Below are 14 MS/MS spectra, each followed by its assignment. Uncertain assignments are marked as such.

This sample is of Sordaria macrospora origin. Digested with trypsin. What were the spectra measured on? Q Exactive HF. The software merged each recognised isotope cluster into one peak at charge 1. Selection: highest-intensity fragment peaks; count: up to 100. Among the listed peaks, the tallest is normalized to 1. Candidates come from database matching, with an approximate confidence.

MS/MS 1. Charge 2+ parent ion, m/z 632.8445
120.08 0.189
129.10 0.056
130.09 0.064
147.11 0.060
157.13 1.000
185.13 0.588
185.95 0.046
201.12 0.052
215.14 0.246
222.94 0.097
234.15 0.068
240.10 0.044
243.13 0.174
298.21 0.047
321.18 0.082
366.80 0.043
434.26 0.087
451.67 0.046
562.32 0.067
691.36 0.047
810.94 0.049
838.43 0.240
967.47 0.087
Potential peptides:
  ALLEFEQLSSK	0.99
Bond coverage: 9 of 10
Ion assignments:
147.11: y1
234.15: y2
321.18: y3
434.26: y4
562.32: y5
691.36: y6
838.43: y7
967.47: y8
185.13: b2
298.21: b3
129.10: y1-H2O
130.09: y1-NH3
157.13: a2
201.12: internal-LS
215.14: internal-LE-CO
243.13: internal-LE
120.08: Imm-F

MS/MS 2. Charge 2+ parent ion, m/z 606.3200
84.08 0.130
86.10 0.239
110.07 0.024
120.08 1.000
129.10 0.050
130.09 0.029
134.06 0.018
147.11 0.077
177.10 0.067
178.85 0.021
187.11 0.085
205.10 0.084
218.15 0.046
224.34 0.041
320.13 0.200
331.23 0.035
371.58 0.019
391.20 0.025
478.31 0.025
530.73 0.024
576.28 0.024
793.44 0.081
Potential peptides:
  FGDVTDVFLAK	0.99
Bond coverage: 7 of 10
Ion assignments:
147.11: y1
218.15: y2
331.23: y3
478.31: y4
793.44: y7
205.10: b2
320.13: b3
129.10: y1-H2O
130.09: y1-NH3
177.10: a2
84.08: Imm-K-NH3
86.10: Imm-L/I
120.08: Imm-F

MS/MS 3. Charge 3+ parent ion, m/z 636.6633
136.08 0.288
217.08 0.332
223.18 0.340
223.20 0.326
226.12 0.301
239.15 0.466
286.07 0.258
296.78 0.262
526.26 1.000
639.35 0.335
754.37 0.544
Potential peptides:
  KQPQLSETEIDIYTSR	0.60
  anything else	0.40
Ion assignments:
526.26: y4
639.35: y5
754.37: y6
239.15: b2-H2O
217.08: internal-SE
226.12: internal-QP
136.08: Imm-Y

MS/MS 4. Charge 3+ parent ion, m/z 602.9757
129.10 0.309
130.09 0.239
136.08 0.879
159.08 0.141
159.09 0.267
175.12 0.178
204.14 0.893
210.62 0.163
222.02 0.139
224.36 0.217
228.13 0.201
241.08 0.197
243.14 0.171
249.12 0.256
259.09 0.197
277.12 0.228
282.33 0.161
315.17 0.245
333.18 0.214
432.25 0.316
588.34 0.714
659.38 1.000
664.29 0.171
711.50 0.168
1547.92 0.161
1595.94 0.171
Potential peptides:
  FESAASALEEIAGVVEGK	0.90
Bond coverage: 7 of 17
Ion assignments:
204.14: y2
333.18: y3
432.25: y4
588.34: y6
659.38: y7
277.12: b2
664.29: b7
129.10: y1-H2O
130.09: y1-NH3
315.17: y3-H2O
249.12: a2
159.08: internal-SA
228.13: internal-AGV
241.08: internal-EE-H2O
243.14: internal-LE
259.09: internal-EE

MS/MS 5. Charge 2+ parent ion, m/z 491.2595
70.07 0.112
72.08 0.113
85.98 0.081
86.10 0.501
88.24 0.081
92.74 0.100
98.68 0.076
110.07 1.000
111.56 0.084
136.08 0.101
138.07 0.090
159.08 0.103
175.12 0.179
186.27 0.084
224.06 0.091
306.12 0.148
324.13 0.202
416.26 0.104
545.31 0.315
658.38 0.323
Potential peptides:
  DAHIEQLR	0.99
Bond coverage: 4 of 7
Ion assignments:
175.12: y1
416.26: y3
545.31: y4
658.38: y5
324.13: b3
306.12: b3-H2O
159.08: a2
86.10: Imm-L/I
110.07: Imm-H

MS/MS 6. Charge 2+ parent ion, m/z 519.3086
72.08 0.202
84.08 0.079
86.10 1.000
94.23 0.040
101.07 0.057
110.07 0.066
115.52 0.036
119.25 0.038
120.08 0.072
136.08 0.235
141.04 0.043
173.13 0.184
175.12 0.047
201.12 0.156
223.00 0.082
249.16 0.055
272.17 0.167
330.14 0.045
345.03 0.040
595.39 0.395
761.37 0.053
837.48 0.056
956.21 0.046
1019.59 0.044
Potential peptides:
  LSGGQPLLPR	0.90
Bond coverage: 4 of 9
Ion assignments:
175.12: y1
272.17: y2
595.39: y5
201.12: b2
173.13: a2
330.14: internal-SGGQ
86.10: Imm-L/I
101.07: Imm-Q

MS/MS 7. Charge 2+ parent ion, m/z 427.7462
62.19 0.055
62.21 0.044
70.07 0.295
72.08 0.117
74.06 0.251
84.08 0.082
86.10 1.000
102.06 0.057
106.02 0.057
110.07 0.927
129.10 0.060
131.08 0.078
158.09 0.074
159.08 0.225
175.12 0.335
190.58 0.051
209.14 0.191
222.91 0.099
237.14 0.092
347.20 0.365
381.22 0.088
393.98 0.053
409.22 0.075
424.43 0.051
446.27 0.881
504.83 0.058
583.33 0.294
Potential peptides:
  TGLHVTAR	0.99
Bond coverage: 5 of 7
Ion assignments:
175.12: y1
347.20: y3
446.27: y4
583.33: y5
159.08: b2
409.22: b4
158.09: y1-NH3
74.06: a1
131.08: a2
381.22: a4
209.14: internal-HV-CO
237.14: internal-HV
72.08: Imm-V
86.10: Imm-L/I
110.07: Imm-H

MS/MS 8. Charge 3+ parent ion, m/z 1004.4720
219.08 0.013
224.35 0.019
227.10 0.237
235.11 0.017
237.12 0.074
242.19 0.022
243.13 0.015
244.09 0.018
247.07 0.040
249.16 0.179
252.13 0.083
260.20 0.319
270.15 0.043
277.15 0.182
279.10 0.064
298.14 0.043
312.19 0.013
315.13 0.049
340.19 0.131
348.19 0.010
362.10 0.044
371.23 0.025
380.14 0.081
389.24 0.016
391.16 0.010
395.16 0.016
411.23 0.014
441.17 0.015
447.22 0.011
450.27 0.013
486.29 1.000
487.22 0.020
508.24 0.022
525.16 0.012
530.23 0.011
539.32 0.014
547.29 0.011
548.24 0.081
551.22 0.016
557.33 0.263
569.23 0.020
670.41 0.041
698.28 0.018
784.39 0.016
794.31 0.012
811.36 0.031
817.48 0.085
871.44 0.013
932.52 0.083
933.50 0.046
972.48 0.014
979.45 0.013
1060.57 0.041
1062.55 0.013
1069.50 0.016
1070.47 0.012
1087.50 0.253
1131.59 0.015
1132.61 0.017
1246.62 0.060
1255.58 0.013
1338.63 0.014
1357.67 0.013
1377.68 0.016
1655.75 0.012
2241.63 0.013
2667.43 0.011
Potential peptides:
  LYIEQHSTDPATYDMDAQDFLAPEIK	0.99
Bond coverage: 18 of 25
Ion assignments:
260.20: y2
389.24: y3
486.29: y4
557.33: y5
670.41: y6
817.48: y7
932.52: y8
1060.57: y9
1131.59: y10
1246.62: y11
1377.68: y12
1655.75: y14
277.15: b2
784.39: b6
871.44: b7
972.48: b8
1087.50: b9
1255.58: b11
242.19: y2-H2O
371.23: y3-H2O
539.32: y5-H2O
1069.50: b9-H2O
1070.47: b9-NH3
1338.63: b12-H2O
249.16: a2
219.08: internal-DM-CO
227.10: internal-PE
243.13: internal-IE
244.09: internal-QD
247.07: internal-DM
252.13: internal-PAT-H2O
270.15: internal-PAT
279.10: internal-YD
298.14: internal-APE
315.13: internal-DAQ
340.19: internal-PEI
362.10: internal-DMD
380.14: internal-TYD
391.16: internal-QDF
411.23: internal-LAPE
441.17: internal-HSTD
447.22: internal-DFLA
525.16: internal-YDMD
548.24: internal-PATYD

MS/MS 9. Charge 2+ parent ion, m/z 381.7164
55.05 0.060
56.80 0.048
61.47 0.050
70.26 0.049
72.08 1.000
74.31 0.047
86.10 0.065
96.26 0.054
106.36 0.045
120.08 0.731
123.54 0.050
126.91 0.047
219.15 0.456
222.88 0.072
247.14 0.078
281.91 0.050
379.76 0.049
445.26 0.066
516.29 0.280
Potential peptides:
  VFAAAQR	0.80
  anything else	0.20
Ion assignments:
445.26: y4
516.29: y5
247.14: b2
219.15: a2
72.08: Imm-V
120.08: Imm-F

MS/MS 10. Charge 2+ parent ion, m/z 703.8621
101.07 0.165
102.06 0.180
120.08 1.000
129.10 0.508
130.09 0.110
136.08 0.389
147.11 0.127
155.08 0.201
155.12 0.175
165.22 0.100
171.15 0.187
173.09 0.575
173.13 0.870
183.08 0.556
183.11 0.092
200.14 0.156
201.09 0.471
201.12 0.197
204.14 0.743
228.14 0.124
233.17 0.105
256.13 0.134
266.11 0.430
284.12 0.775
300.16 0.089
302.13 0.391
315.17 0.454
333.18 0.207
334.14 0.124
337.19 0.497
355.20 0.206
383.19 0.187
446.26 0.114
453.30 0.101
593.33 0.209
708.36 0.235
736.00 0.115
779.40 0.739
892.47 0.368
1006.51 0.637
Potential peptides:
  EATVNLADFLEGK	0.99
Bond coverage: 11 of 12
Ion assignments:
147.11: y1
204.14: y2
333.18: y3
446.26: y4
593.33: y5
708.36: y6
779.40: y7
892.47: y8
1006.51: y9
201.09: b2
302.13: b3
129.10: y1-H2O
130.09: y1-NH3
315.17: y3-H2O
183.08: b2-H2O
284.12: b3-H2O
383.19: b4-H2O
102.06: a1
173.09: a2
173.13: internal-TV-CO
183.11: internal-TV-H2O
200.14: internal-NL-CO
201.12: internal-TV
228.14: internal-NL
300.16: internal-LAD
334.14: internal-ADF
120.08: Imm-F

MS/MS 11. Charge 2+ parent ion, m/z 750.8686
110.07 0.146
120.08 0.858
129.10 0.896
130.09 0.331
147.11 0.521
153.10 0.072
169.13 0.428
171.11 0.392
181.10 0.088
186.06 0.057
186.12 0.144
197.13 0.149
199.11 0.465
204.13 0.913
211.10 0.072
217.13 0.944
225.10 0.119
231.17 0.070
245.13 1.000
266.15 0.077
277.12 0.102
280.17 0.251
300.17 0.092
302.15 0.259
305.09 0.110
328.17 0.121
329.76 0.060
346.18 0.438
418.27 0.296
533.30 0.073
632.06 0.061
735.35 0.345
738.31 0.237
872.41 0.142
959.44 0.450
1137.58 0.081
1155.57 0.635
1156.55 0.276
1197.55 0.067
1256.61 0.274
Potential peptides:
  FPTPVSHSDDLTGK	0.99
Bond coverage: 9 of 13
Ion assignments:
147.11: y1
204.13: y2
418.27: y4
533.30: y5
735.35: y7
872.41: y8
959.44: y9
1155.57: y11
1256.61: y12
245.13: b2
346.18: b3
129.10: y1-H2O
130.09: y1-NH3
186.12: y2-H2O
328.17: b3-H2O
217.13: a2
169.13: internal-PV-CO
171.11: internal-PT-CO
181.10: internal-PT-H2O
197.13: internal-PV
199.11: internal-PT
225.10: internal-SH
110.07: Imm-H
120.08: Imm-F

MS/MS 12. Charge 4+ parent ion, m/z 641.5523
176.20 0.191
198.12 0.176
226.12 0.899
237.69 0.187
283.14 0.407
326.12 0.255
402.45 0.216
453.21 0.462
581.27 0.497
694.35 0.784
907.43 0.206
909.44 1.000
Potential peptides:
  VGDPFHDETFQGPQVSQLQYDR	0.60
  anything else	0.40
Ion assignments:
453.21: y3
581.27: y4
694.35: y5
909.44: y7
198.12: internal-PQ-CO
226.12: internal-PQ
283.14: internal-QGP

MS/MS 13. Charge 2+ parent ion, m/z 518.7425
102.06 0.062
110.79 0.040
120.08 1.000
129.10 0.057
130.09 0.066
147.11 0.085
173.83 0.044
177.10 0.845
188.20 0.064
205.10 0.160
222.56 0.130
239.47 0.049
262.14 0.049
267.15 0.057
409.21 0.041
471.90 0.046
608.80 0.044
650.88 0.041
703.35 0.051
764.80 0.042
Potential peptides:
  GFEFFFDK	0.99
Bond coverage: 5 of 7
Ion assignments:
147.11: y1
262.14: y2
409.21: y3
703.35: y5
205.10: b2
129.10: y1-H2O
130.09: y1-NH3
177.10: a2
102.06: Imm-E
120.08: Imm-F

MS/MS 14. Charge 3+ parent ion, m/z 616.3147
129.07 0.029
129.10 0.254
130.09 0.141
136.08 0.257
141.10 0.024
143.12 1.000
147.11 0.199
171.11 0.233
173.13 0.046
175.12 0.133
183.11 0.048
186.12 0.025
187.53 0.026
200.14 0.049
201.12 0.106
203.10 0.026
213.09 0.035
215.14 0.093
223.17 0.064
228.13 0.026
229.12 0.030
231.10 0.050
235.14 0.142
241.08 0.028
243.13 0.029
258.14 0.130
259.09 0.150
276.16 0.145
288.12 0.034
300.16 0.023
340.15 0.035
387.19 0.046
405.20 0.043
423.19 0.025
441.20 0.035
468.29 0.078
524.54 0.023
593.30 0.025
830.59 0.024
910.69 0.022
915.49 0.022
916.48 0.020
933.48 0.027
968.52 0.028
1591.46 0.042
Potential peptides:
  AVEEVTEGVKDATLEEK	0.90
Bond coverage: 6 of 16
Ion assignments:
147.11: y1
276.16: y2
405.20: y3
203.10: y3^2+
933.48: y8
171.11: b2
300.16: b3
129.10: y1-H2O
130.09: y1-NH3
258.14: y2-H2O
387.19: y3-H2O
143.12: a2
173.13: internal-VT-CO
183.11: internal-VT-H2O
201.12: internal-VT
213.09: internal-TE-H2O
215.14: internal-TL
229.12: internal-VE
231.10: internal-TE
241.08: internal-EE-H2O
243.13: internal-LE
259.09: internal-EE
288.12: internal-TEG